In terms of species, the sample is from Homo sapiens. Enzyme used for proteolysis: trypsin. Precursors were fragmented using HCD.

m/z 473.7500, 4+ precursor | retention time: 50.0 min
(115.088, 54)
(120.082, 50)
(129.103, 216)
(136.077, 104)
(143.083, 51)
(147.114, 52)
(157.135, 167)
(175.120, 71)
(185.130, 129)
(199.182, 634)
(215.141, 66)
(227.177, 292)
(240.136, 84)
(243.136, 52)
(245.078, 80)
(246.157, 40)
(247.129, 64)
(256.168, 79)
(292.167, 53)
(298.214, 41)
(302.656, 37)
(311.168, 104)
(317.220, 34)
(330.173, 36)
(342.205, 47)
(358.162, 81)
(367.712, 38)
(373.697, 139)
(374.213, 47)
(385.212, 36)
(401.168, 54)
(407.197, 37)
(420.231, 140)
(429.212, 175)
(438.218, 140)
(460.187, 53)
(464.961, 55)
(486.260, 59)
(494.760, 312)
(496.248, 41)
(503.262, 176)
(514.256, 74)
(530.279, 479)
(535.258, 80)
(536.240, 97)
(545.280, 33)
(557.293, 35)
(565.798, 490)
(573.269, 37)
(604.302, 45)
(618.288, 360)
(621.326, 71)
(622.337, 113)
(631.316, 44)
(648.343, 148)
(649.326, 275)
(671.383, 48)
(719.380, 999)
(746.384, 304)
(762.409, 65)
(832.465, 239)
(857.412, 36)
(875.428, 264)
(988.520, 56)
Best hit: YKDEILAALEKDEQAR (90%)
PTMs: none
Elemental formula: C82H134N22O29
Theoretical neutral mass: 1890.9687 Da
Error: +1.2 ppm
Bonds covered: 14 of 15
Protein: Plexin-A1 (PLXNA1, Q9UIW2)
Residues: 1862-1877
Peak annotations:
(115.088, 54) internal-AA-CO
(120.082, 50) unknown
(129.103, 216) unknown
(136.077, 104) imm(Y)
(143.083, 51) internal-AA
(147.114, 52) unknown
(157.135, 167) internal-LA-CO
(175.120, 71) y1+
(185.130, 129) internal-LA
(199.182, 634) internal-IL-CO
(215.141, 66) internal-EI-CO
(227.177, 292) internal-IL
(240.136, 84) unknown
(243.136, 52) internal-EI
(245.078, 80) internal-DE
(246.157, 40) y2+
(247.129, 64) unknown
(256.168, 79) internal-LAA
(292.167, 53) b2+
(298.214, 41) internal-ILA
(302.656, 37) unknown
(311.168, 104) unknown
(317.220, 34) unknown
(330.173, 36) y8+++
(342.205, 47) unknown
(358.162, 81) internal-DEI
(367.712, 38) unknown
(373.697, 139) y6++
(374.213, 47) y3+
(385.212, 36) internal-AALE
(401.168, 54) unknown
(407.197, 37) b3+
(420.231, 140) unknown
(429.212, 175) y7-H2O++
(438.218, 140) y7++
(460.187, 53) unknown
(464.961, 55) unknown
(486.260, 59) internal-KDEI
(494.760, 312) y8++
(496.248, 41) unknown
(503.262, 176) y4+
(514.256, 74) unknown
(530.279, 479) y9++
(535.258, 80) unknown
(536.240, 97) b4+
(545.280, 33) unknown
(557.293, 35) unknown
(565.798, 490) y10++
(573.269, 37) unknown
(604.302, 45) unknown
(618.288, 360) y5+
(621.326, 71) a5+
(622.337, 113) y11++
(631.316, 44) b5-H2O+
(648.343, 148) unknown
(649.326, 275) b5+
(671.383, 48) unknown
(719.380, 999) unknown
(746.384, 304) y6+
(762.409, 65) b6+
(832.465, 239) unknown
(857.412, 36) y7-H2O+
(875.428, 264) y7+
(988.520, 56) y8+